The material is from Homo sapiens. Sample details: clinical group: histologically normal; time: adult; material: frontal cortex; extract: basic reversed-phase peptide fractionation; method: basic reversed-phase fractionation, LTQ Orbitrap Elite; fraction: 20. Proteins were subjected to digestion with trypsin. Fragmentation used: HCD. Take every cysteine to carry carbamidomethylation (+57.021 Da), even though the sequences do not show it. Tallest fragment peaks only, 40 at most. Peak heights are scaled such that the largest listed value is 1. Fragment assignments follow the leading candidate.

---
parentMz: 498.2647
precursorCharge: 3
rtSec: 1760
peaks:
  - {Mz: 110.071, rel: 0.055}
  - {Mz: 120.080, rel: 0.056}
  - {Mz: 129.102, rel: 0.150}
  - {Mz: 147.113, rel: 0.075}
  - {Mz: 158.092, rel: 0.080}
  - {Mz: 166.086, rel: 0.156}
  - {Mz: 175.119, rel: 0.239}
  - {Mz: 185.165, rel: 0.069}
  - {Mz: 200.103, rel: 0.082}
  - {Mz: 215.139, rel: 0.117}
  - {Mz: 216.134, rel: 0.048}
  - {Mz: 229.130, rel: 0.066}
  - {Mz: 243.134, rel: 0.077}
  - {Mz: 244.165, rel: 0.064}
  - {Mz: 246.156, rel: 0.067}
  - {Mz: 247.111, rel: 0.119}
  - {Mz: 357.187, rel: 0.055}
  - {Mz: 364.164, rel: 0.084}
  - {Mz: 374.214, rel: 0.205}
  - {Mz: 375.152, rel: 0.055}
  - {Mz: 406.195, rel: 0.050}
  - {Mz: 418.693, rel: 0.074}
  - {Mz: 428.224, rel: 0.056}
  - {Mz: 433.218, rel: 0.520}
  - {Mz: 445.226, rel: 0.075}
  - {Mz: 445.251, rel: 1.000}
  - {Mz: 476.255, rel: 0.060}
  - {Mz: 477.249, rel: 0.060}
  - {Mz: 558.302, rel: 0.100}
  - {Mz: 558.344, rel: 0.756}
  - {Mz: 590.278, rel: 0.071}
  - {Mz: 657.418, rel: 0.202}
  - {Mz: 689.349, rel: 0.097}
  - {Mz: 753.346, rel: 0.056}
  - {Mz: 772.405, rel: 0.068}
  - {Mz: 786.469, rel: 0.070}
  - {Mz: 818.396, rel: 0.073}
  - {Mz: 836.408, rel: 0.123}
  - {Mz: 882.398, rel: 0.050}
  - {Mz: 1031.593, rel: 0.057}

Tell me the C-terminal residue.
R, arginine.

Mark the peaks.
158.092,y1-17
175.119,y1
200.103,int(AQ)
216.134,int(SK)
229.130,y2-17
246.156,y2
247.111,b2
357.187,y3-17
374.214,y3
375.152,int(SSAE)
418.693,b8(2+)
428.224,y4-17
445.251,y4

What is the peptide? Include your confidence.
VM(ox)SKSSAEVIAQAR (near certain)

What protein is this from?
Dihydropyrimidinase-related protein 2 (DPYSL2, Q16555), residues 255 to 268.

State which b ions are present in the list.
b2 and b8.

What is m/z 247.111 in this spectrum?
The peak at m/z 247.111 is the ion b2, which here means the first 2 residues (VM), charge 1+.